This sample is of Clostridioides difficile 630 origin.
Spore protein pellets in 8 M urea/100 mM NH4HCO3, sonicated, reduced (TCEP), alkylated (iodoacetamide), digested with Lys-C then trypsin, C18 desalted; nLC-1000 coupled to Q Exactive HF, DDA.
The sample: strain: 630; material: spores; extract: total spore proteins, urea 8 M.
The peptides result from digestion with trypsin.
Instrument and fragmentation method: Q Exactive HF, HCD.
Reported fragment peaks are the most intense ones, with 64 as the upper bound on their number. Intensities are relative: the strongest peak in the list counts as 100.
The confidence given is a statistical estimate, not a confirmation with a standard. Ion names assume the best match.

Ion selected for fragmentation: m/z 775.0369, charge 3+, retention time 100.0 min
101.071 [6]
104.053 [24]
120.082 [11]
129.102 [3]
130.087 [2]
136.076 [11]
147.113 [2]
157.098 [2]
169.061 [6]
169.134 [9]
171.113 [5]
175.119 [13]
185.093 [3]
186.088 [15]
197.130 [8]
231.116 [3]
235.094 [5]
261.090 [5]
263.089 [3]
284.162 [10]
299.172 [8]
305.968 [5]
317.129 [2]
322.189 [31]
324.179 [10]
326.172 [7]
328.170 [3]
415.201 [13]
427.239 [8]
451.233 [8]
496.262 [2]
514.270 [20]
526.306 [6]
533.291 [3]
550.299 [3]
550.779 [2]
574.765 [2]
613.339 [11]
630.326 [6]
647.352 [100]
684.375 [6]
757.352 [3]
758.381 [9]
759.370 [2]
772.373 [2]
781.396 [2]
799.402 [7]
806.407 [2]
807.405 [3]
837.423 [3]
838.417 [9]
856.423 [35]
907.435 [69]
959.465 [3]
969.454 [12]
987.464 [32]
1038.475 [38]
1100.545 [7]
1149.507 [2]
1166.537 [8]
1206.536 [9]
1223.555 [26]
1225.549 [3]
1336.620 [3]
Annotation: 175.119 is y1 +R | 322.189 is y2 +F | 451.233 is y3 +E | 550.299 is y4 +V | 647.352 is y5 +P | 324.179 is y5++ | 907.435 is y7 +ME | 1038.475 is y8 +M | 1166.537 is y9 +Q | 1223.555 is y10 +G | 185.093 is b2 +SP | 284.162 is b3 +V | 415.201 is b4 +M | 514.270 is b5 +V | 613.339 is b6 +V | 684.375 is b7 +A | 799.402 is b8 +D | 856.423 is b9 +G | 987.464 is b10 +M | 1100.545 is b11 +I | 630.326 is y5-NH3 | 758.381 is y6-H2O | 759.370 is y6-NH3 | 1149.507 is y9-NH3 | 574.765 is y9-H2O++ | 1206.536 is y10-NH3 | 496.262 is b5-H2O | 781.396 is b8-H2O | 838.417 is b9-H2O | 969.454 is b10-H2O | 157.098 is a2 | 959.465 is a10 | 169.134 is int. PV-CO | 171.113 is int. VA | 186.088 is int. GQ | 197.130 is int. PV | 231.116 is int. VM | 235.094 is int. MM-CO | 261.090 is int. ME | 263.089 is int. MM | 299.172 is int. IGQ | 317.129 is int. GQM | 326.172 is int. EPV | 328.170 is int. PVM | 427.239 is int. PVMV | 526.306 is int. PVMVV | 101.071 is imm(Q) | 104.053 is imm(M) | 120.082 is imm(F)
Ranked matches:
* SPVMVVADGMIGQMMEPVEFR, probability 99%
Chemical formula: C100H163N25O30S4; Precursor mass error: +0.4 ppm; Bonds covered: 18 of 20; Taxon: Clostridioides difficile; Neutral mass: 2322.089 Da